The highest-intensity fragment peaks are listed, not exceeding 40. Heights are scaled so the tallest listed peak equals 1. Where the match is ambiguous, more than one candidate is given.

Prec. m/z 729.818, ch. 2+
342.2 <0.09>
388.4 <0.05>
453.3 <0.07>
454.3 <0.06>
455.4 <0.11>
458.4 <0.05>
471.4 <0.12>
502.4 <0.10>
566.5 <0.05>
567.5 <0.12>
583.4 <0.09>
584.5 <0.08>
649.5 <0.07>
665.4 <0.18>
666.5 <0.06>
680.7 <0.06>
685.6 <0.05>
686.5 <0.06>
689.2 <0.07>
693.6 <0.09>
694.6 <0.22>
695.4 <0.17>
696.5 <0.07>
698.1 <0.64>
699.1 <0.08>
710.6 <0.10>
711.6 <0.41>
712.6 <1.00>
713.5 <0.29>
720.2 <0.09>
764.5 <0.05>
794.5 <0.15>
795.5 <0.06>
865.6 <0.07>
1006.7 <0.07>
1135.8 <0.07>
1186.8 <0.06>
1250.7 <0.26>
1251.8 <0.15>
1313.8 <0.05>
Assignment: AHDENQVAQM(ox)GDK
Match confidence: 99%
Alternatives: none
Mods: oxidation on M10; Chemical formula: C57H91N19O24S; Theoretical neutral mass: 1457.6205 Da; Intensity explained: 28%; Source protein: Small ribosomal subunit protein uS17 (rpsQ, Q6MSN4); Stretches of unproven order: Q9-K13
Peak identities:
342.2 <0.09> [?]
388.4 <0.05> [?]
453.3 <0.07> [b4]
454.3 <0.06> [?]
455.4 <0.11> [?]
458.4 <0.05> [?]
471.4 <0.12> [?]
502.4 <0.10> [?]
566.5 <0.05> [?]
567.5 <0.12> [b5]
583.4 <0.09> [?]
584.5 <0.08> [?]
649.5 <0.07> [?]
665.4 <0.18> [y6]
666.5 <0.06> [y6 13C]
680.7 <0.06> [?]
685.6 <0.05> [y12-H2O 2+]
686.5 <0.06> [?]
689.2 <0.07> [?]
693.6 <0.09> [?]
694.6 <0.22> [y12 2+]
695.4 <0.17> [?]
696.5 <0.07> [?]
698.1 <0.64> [?]
699.1 <0.08> [?]
710.6 <0.10> [?]
711.6 <0.41> [?]
712.6 <1.00> [?]
713.5 <0.29> [?]
720.2 <0.09> [?]
764.5 <0.05> [y7]
794.5 <0.15> [b7]
795.5 <0.06> [b7 13C]
865.6 <0.07> [b8]
1006.7 <0.07> [y9]
1135.8 <0.07> [y10]
1186.8 <0.06> [?]
1250.7 <0.26> [y11]
1251.8 <0.15> [y11 13C]
1313.8 <0.05> [?]

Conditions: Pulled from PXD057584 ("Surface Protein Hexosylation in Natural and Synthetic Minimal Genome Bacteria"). The study's record names Mycoplasmoides genitalium G37 and Mycoplasma mycoides subsp. capri str. GM12. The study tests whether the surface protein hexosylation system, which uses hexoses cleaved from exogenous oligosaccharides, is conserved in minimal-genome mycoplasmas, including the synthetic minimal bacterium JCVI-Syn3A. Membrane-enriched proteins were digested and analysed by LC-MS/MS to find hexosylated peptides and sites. Stationary-phase cells grown in SP4 with maltose, PBS-washed, osmotically lysed, membranes pelleted at 36,000 x g; Rapigest, reduction/alkylation, trypsin/Lys-C digest, C18 cleanup; nanoLC C18 on Orbitrap Velos Pro, top-18 CID DDA. The sample: strain: JCVI-Syn3A; material: membrane-enriched cell fraction; genotype: synthetic minimal genome; medium: SP4 medium with 3 mg/mL maltose; time: stationary phase; extract: trypsin/Lys-C digest, C18 cleanup. The digestion used trypsin. The instrument in this experiment was LTQ Orbitrap Velos Pro. Expect fragment mass errors of up to 0.5 m/z.